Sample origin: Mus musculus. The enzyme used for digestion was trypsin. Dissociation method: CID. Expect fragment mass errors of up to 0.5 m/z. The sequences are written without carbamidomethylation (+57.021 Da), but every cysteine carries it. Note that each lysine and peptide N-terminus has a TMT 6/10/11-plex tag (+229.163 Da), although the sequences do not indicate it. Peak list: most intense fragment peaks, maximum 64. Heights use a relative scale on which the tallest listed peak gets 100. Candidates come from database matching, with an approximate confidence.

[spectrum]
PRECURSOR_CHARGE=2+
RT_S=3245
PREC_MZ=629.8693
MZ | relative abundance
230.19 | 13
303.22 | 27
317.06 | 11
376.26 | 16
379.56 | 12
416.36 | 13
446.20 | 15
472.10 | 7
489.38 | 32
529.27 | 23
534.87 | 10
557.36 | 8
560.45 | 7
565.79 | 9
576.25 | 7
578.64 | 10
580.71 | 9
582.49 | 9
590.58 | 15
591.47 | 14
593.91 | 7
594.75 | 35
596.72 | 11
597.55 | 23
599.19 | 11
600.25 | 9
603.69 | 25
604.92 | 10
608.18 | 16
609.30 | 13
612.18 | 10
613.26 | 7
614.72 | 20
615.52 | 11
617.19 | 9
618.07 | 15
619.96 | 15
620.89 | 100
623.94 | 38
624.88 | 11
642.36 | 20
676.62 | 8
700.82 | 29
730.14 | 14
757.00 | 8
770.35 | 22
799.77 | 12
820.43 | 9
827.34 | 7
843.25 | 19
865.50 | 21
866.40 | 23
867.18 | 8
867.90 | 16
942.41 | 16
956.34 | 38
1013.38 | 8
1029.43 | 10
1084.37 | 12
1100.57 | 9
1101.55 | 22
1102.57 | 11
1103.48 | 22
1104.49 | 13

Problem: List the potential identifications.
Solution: SVLLQGEGAR
Reliability: confident

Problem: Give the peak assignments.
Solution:
303.22  y3+
489.38  y5+
617.19  y6+
730.14  y7+
843.25  y8+
942.41  y9+
317.06  b1+
416.36  b2+
529.27  b3+
642.36  b4+
770.35  b5+
827.34  b6+
956.34  b7+
1013.38  b8+
1084.37  b9+
472.10  y5-NH3+
599.19  y6-H2O+
620.89  prec-H2O++

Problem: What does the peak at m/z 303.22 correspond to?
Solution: Peak at m/z 303.22, assigned y3+: the last 3 residues (GAR), charge 1+.

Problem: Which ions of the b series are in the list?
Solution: b1, b2, b3, b4, b5, b6, b7, b8 and b9.

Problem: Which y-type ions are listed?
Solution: y3, y5, y6, y7, y8 and y9.